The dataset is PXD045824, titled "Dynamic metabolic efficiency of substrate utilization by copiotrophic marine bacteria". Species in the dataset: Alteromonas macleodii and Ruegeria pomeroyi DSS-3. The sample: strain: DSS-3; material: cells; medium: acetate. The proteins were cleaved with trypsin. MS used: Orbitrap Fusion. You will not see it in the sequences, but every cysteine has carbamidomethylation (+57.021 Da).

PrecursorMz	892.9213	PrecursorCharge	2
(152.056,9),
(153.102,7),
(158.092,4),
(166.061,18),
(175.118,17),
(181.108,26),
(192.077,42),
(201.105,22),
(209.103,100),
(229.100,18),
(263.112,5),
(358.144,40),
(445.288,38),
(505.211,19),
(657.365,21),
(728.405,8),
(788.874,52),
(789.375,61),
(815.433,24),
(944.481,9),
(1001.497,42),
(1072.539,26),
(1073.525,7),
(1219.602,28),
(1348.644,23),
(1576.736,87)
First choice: AHPMEFAGESAPDKAAR, 0.99
Molecular formula: C76H117N23O25S | Protein match: Metallopeptidase, family M24 (SPO2857, Q5LPJ1) | Location: 167-183 | Organism: Ruegeria pomeroyi | Precursor neutral mass: 1783.828 Da | Residues the ladder does not order: A1-H2, P3-M4, P12-D13, K14-A16
Ions assigned:
* 158.092 = y1-NH3
* 175.118 = y1
* 181.108 = a2
* 201.105 = int(PM-CO)
* 209.103 = b2
* 229.100 = int(PM)
* 358.144 = int(PME)
* 445.288 = y4
* 505.211 = int(PMEF)
* 657.365 = y6
* 728.405 = y7
* 788.874 = y15++
* 789.375 = y15++ 13C
* 815.433 = y8
* 944.481 = y9
* 1001.497 = y10
* 1072.539 = y11
* 1219.602 = y12
* 1348.644 = y13
* 1576.736 = y15